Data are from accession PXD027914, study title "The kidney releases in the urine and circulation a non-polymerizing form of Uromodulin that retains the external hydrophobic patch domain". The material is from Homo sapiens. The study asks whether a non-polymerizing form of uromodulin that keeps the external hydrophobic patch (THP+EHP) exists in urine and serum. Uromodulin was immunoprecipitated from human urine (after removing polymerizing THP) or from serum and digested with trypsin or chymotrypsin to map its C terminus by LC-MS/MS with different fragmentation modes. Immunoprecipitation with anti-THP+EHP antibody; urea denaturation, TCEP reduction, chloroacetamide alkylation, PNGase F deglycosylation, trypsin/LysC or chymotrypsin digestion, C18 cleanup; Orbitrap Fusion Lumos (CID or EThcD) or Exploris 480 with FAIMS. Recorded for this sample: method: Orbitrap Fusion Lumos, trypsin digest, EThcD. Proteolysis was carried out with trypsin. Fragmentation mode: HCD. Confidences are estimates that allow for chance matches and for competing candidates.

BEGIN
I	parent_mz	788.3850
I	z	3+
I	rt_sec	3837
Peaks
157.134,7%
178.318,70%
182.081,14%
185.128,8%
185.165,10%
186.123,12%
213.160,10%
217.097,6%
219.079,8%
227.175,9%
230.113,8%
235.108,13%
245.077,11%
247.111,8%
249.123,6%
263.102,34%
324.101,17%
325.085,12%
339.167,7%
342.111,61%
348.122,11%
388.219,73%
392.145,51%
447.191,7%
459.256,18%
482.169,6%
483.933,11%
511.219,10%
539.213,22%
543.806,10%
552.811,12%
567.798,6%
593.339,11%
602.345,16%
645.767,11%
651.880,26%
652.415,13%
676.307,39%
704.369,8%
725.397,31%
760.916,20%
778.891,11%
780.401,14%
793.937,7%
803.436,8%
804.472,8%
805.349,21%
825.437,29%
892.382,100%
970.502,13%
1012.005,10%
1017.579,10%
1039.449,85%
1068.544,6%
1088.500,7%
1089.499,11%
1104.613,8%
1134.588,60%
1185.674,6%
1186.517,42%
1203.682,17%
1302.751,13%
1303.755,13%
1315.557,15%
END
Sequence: LAGKPTHVNVSVVM[+15.9949]AEVDGTC[+57.0215]Y
Confidence in the match: 99%
Mods: oxidation on M14 and carbamidomethylation on C21
Theoretical neutral mass: 2362.1297 Da
Intensity explained: 29%
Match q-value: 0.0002
Source protein: Isoform 1 of Immunoglobulin heavy constant alpha 1 (IGHA1, P01876-1)
Residues: 332-353
Organism: Homo sapiens
Precursor neutral mass: 2362.133 Da
Stretches of unproven order: L1-A2, G3-V8, N9-V10, V17-T20
Fragment assignments:
| m/z | ion |
|---|---|
| 157.134 | a2 |
| 182.081 | y1 |
| 185.128 | b2 |
| 324.101 | y2-H2O |
| 342.111 | y2 |
| 348.122 | internal-M[+15.9949]AE |
| 447.191 | internal-VM[+15.9949]AE |
| 482.169 | y4-H2O |
| 543.806 | b11-H2O(2+) |
| 552.811 | b11(2+) |
| 593.339 | b12-H2O(2+) |
| 602.345 | b12(2+) |
| 651.880 | b13(2+) |
| 725.397 | b14(2+) |
| 760.916 | b15(2+) |
| 804.472 | b8 |
| 825.437 | b16(2+) |
| 1017.579 | b10 |
| 1104.613 | b11 |
| 1185.674 | b12-H2O |
| 1203.682 | b12 |
| 1302.751 | b13 |
| 1303.755 | b13 iso1 |